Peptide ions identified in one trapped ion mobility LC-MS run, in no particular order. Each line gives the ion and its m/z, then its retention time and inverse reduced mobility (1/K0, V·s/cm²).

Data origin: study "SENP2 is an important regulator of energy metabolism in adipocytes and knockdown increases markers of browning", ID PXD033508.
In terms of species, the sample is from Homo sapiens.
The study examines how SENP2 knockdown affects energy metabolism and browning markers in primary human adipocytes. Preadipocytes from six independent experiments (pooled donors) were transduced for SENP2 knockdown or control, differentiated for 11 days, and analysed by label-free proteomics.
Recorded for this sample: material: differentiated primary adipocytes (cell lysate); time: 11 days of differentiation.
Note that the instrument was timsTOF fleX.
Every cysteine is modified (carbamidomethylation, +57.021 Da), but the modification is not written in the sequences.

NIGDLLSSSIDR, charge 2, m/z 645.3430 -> 1/K0 0.937, RT 47.5 min
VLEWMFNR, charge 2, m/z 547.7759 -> 1/K0 0.845, RT 52.0 min
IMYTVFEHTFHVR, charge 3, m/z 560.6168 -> 1/K0 0.836, RT 42.7 min
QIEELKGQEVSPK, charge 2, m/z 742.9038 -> 1/K0 1.002, RT 7.3 min
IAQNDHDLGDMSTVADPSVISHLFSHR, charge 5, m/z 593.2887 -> 1/K0 0.841, RT 54.5 min
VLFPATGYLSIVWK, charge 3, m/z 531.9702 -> 1/K0 0.858, RT 79.2 min
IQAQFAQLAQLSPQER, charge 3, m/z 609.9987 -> 1/K0 0.871, RT 44.7 min
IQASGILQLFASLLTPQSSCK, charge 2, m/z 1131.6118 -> 1/K0 1.257, RT 81.0 min
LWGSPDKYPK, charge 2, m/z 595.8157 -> 1/K0 0.932, RT 14.9 min
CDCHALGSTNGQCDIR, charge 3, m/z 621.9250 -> 1/K0 0.808, RT 6.7 min
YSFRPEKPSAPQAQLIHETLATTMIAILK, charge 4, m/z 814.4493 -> 1/K0 0.900, RT 73.8 min
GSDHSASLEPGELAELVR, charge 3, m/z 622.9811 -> 1/K0 0.823, RT 45.4 min
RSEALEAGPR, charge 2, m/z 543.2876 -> 1/K0 0.842, RT 4.9 min
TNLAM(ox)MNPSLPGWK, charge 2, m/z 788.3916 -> 1/K0 0.998, RT 43.6 min
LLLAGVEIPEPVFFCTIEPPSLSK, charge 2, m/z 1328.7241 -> 1/K0 1.384, RT 80.1 min
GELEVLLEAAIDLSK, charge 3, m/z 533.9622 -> 1/K0 0.835, RT 80.8 min
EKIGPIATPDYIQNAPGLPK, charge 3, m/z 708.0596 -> 1/K0 0.913, RT 42.9 min
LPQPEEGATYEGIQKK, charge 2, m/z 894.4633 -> 1/K0 1.154, RT 13.9 min
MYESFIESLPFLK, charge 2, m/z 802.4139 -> 1/K0 1.036, RT 79.4 min
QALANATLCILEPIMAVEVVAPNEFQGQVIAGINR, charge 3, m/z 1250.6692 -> 1/K0 1.198, RT 80.2 min
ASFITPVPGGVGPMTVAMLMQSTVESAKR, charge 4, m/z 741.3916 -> 1/K0 0.961, RT 79.6 min